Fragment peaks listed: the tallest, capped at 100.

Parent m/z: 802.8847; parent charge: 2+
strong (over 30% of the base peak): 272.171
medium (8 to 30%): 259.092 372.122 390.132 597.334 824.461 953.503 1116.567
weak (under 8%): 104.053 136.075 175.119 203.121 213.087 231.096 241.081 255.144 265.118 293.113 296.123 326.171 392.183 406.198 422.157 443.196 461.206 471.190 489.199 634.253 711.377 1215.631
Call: EEMVYELNPLDPR (confident)
Formula: C70H109N17O24S
Mass error: -0.2 ppm
Explained intensity: 96%
Observed mass: 1603.755 Da
Annotated peaks:
mz,ion
104.053,imm(M)
136.075,imm(Y)
175.119,y1
213.087,DP internal
231.096,a2
241.081,b2-H2O
255.144,y2-NH3
259.092,b2
265.118,YE-CO internal
272.171,y2
293.113,YE internal
326.171,PLD internal
372.122,b3-H2O
390.132,b3
392.183,VYE internal
406.198,YEL internal
461.206,a4
471.190,b4-H2O
489.199,b4
597.334,y5
634.253,b5-H2O
711.377,y6
824.461,y7
953.503,y8
1116.567,y9
1215.631,y10

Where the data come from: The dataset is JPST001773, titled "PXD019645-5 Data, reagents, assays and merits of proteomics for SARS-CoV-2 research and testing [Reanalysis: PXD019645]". Deep-scale proteomes of cell line models used in SARS-CoV-2 research (Calu-3, Caco-2, ACE2-transfected A549, Vero E6) and proteome changes upon viral infection of Vero E6 cells, reanalysed here. The peptides result from digestion with trypsin. Data were collected on Orbitrap Fusion Lumos.